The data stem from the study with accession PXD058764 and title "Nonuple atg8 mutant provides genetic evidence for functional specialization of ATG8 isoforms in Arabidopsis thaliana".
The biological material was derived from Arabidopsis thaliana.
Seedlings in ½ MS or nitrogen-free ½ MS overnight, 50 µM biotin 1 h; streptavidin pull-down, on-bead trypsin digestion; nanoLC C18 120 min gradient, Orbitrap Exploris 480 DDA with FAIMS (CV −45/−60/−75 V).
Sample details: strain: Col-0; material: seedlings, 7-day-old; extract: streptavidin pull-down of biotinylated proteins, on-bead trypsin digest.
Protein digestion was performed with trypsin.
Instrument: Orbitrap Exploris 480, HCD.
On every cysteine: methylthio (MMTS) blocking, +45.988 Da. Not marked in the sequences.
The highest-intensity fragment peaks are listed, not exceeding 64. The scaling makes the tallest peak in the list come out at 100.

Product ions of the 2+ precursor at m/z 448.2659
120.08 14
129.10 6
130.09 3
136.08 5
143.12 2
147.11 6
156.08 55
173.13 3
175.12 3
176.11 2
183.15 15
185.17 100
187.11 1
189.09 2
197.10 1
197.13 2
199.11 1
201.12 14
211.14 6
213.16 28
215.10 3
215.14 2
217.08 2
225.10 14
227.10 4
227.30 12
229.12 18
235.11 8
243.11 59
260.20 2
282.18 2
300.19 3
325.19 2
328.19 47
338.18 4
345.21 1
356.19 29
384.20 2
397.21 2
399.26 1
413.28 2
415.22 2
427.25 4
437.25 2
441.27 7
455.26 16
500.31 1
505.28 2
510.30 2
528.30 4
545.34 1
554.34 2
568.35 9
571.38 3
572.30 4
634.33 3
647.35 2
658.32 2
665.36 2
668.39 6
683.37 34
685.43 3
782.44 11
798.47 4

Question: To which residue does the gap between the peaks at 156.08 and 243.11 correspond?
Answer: The match is serine (S): gap 87.03, residue mass 87.03.

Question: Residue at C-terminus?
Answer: It is histidine (H).

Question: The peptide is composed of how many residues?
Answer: Number of residues: 8.

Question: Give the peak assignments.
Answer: 156.08: y_1 +H | 243.11: y_2 +S | 356.19: y_3 +L | 455.26: y_4 +V | 568.35: y_5 +I | 683.37: y_6 +D | 782.44: y_7 +V | 213.16: b_2 +IV | 328.19: b_3 +D | 441.27: b_4 +I | 225.10: y_2-H2O | 338.18: y_3-H2O | 437.25: y_4-H2O | 665.36: y_6-H2O | 185.17: a_2 | 300.19: a_3 | 413.28: a_4 | 173.13: int. LS-CO | 187.11: int. VD-CO | 201.12: int. LS | 215.10: int. VD | 229.12: int. DI | 427.25: int. VDIV

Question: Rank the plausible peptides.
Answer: {"IVDIVLSH": "secure, 99%"}

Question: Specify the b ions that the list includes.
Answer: b2, b3 and b4.

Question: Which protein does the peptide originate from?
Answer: Acetyl-CoA carboxylase 1 (ACC1, Q38970), residues 942 to 949 (other genes whose proteins hold it: 8).